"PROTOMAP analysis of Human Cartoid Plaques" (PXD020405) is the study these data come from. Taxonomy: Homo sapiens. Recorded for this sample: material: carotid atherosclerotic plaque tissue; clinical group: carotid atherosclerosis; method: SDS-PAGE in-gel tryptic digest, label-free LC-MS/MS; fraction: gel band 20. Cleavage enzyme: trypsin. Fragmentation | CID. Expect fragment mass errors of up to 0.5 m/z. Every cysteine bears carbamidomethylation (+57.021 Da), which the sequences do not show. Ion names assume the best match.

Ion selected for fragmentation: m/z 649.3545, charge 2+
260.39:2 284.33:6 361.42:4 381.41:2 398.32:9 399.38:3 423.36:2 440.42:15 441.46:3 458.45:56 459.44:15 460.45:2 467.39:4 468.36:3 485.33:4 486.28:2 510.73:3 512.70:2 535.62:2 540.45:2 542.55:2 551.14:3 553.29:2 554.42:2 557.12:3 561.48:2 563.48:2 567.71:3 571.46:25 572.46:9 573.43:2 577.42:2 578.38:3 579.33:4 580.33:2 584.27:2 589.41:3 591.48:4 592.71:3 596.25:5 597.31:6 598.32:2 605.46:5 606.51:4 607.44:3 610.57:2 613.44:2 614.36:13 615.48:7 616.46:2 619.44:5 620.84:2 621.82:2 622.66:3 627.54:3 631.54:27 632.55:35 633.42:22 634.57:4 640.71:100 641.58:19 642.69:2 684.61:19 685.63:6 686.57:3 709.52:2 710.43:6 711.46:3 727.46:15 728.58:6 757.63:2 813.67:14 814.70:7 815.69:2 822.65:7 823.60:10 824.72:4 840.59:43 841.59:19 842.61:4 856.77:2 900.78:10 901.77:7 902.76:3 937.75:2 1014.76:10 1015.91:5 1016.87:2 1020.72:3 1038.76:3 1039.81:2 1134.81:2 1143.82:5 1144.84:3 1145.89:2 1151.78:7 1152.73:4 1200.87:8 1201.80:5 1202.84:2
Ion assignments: 260.39 y2, 361.42 y3, 458.45 y4, 571.46 y5, 684.61 y6, 813.67 y7, 900.78 y8, 1014.76 y9, 1143.82 y10, 1200.87 y11, 284.33 b3, 398.32 b4, 485.33 b5, 614.36 b6, 727.46 b7, 840.59 b8, 1038.76 b10, 1151.78 b11, 440.42 y4-H2O, 467.39 b5-H2O, 597.31 b6-NH3, 709.52 b7-H2O, 710.43 b7-NH3, 823.60 b8-NH3, 1020.72 b10-H2O, 1134.81 b11-NH3, 640.71 precursor-H2O++, 399.38 b4 isotope, 459.44 y4 isotope, 486.28 b5 isotope, 598.32 b6-NH3 isotope, 615.48 b6 isotope, 685.63 y6 isotope, 711.46 b7-NH3 isotope, 728.58 b7 isotope, 814.70 y7 isotope, 824.72 b8-NH3 isotope, 841.59 b8 isotope, 901.77 y8 isotope, 1015.91 y9 isotope, 1039.81 b10 isotope, 1144.84 y10 isotope, 1152.73 b11 isotope, 1201.80 y11 isotope
Rank 1: PGENSEILPTLK, probability 99%
Formula: C57H96N14O20 | Precursor error: +1.5 ppm | Backbone bonds with an ion: 11 of 11 | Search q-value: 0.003 | Protein: Glutathione peroxidase 3 (GPX3, P22352) | Protein positions: 109-120 | Precursor neutral mass: 1296.694 Da | Specificity: one end was not made by the enzyme | Residues the ladder does not order: none